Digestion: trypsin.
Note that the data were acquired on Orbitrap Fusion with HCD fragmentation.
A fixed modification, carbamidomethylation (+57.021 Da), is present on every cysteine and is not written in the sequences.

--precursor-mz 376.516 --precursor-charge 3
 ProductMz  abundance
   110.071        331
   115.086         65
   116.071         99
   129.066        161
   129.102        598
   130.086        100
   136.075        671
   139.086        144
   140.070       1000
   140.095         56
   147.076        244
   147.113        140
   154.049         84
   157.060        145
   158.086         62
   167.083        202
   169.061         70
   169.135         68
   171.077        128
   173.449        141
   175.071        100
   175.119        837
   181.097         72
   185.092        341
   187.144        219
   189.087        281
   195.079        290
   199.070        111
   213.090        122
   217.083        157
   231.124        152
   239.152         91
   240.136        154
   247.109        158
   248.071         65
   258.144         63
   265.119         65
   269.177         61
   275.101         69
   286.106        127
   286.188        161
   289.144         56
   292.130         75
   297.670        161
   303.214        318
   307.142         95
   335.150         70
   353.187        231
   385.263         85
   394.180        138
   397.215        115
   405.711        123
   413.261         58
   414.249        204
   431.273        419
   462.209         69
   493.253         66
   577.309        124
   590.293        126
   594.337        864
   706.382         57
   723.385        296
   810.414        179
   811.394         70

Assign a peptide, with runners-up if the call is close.
ETSSEYQKR
Confidence in the match: 0.99
Runners-up: none

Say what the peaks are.
175.119: y1 +R
303.214: y2 +K
431.273: y3 +Q
594.337: y4 +Y
297.670: y4++
723.385: y5 +E
810.414: y6 +S
405.711: y6++
286.188: y2-NH3
413.261: y3-H2O
414.249: y3-NH3
577.309: y4-NH3
353.187: y5-H2O++
213.090: b2-H2O
136.075: Y immonium

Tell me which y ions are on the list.
y1, y2, y3, y4, y5 and y6.

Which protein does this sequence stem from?
Histamine N-methyltransferase (Hnmt, Q91VF2), residues 118 to 126.

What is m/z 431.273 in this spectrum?
The peak at m/z 431.273 belongs to y3, i.e. the last 3 residues (QKR), charge 1+.